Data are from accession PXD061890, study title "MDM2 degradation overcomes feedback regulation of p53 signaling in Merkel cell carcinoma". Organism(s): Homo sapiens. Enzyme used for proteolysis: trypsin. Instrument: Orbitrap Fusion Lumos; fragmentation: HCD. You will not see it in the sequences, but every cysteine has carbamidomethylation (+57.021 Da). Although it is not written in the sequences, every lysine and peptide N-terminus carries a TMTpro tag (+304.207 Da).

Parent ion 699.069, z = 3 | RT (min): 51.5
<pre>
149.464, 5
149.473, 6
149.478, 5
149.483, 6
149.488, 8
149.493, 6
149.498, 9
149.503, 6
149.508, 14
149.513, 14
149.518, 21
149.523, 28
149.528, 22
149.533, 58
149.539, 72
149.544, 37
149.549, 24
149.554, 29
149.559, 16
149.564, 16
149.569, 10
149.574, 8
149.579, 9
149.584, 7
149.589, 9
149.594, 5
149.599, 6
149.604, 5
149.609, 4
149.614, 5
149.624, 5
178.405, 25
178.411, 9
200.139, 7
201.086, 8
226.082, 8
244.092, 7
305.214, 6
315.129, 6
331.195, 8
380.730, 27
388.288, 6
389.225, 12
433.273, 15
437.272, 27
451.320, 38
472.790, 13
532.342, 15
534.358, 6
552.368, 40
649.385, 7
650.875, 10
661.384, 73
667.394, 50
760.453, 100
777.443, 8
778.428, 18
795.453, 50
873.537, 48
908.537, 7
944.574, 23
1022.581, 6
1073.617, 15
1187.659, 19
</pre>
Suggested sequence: QVEVLAENIQDTK
Confidence: 99%
Molecular formula: C79[13C]14H157N19[15N]4O30 | Bond coverage: 12 of 12 | Protein: ATPase family AAA domain-containing protein 5 (ATAD5, Q96QE3) | Residues: 164-176 | Taxon: Homo sapiens | Precursor neutral mass: 2094.185 Da | Residues the ladder does not order: none
Labelled peaks: internal-AE (201.086) | internal-EN-18 (226.082) | internal-EN (244.092) | intact tag (305.214) | internal-AEN (315.129) | y4-18^2 (389.225) | b1 (433.273) | y1 (451.320) | b2 (532.342) | y2-18 (534.358) | y2 (552.368) | y3-18 (649.385) | b3 (661.384) | y3 (667.394) | b4 (760.453) | y4-18 (777.443) | y4-17 (778.428) | y4 (795.453) | b5 (873.537) | y5 (908.537) | b6 (944.574) | y6 (1022.581) | b7 (1073.617) | b8 (1187.659)